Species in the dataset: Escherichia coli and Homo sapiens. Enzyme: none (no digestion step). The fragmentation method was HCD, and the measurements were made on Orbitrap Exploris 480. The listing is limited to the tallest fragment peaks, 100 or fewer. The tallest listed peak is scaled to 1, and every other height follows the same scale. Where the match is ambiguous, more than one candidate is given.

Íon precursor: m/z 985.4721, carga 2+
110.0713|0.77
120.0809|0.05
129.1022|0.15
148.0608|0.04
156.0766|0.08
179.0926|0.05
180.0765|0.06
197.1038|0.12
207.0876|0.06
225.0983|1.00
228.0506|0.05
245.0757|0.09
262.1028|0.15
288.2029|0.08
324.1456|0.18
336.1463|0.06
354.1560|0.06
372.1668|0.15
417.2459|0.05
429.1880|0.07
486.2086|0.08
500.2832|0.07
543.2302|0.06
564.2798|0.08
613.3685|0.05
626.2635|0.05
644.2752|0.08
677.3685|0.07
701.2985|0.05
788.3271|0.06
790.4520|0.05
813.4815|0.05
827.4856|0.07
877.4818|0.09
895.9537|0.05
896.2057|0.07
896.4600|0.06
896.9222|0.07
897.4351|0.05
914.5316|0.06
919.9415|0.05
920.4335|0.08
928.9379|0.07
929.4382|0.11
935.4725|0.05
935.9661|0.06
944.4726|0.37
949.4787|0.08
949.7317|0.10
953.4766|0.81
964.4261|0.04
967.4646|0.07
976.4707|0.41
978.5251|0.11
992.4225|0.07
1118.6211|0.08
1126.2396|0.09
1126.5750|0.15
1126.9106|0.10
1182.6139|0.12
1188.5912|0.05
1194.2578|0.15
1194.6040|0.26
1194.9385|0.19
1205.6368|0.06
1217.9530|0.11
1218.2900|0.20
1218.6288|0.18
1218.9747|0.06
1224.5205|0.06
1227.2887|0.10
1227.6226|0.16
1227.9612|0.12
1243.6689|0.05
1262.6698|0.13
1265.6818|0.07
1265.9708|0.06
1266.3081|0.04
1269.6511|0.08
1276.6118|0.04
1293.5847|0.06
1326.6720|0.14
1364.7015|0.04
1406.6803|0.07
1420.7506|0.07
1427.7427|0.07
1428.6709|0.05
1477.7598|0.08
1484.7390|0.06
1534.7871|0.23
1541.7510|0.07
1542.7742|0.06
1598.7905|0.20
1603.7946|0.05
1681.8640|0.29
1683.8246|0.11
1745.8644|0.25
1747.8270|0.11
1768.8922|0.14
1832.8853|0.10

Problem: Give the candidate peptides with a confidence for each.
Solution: HSFGGGTGSGFTSLLM[Oxidation]ERL (high)

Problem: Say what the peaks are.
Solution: 110.0713 [H immonium], 120.0809 [F immonium], 197.1038 [a2], 207.0876 [b2-H2O], 225.0983 [b2], 288.2029 [y2], 354.1560 [b3-H2O], 372.1668 [b3], 417.2459 [y3], 429.1880 [b4], 486.2086 [b5], 500.2832 [y4-CH4SO], 543.2302 [b6], 564.2798 [y4], 613.3685 [y5-CH4SO], 626.2635 [b7-H2O], 644.2752 [b7], 677.3685 [y5], 701.2985 [b8], 788.3271 [b9], 790.4520 [y6], 813.4815 [y7-CH4SO], 877.4818 [y7], 914.5316 [y8-CH4SO], 953.4766 [p-CH4SO^2], 964.4261 [a11], 976.4707 [p-H2O^2], 978.5251 [y8], 992.4225 [b11], 1118.6211 [y10-CH4SO], 1182.6139 [y10], 1262.6698 [y12-CH4SO], 1269.6511 [y11], 1293.5847 [b14], 1326.6720 [y12], 1406.6803 [b15], 1420.7506 [y14-CH4SO], 1477.7598 [y15-CH4SO], 1484.7390 [y14], 1534.7871 [y16-CH4SO], 1541.7510 [y15], 1598.7905 [y16], 1681.8640 [y17-CH4SO], 1745.8644 [y17], 1768.8922 [y18-CH4SO], 1832.8853 [y18]

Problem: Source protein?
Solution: Tubulin alpha-1A chain (TUBA1A, Q71U36, Homo sapiens), residues 139 to 157; it is shared, with other genes numbering 4.

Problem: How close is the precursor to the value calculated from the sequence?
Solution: Theoretical m/z 985.4755; mass error -3.4 ppm.

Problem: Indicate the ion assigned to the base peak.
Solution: The ion b2 gives the peak at m/z 225.0983; it corresponds to the first 2 residues (HS), charge 1+.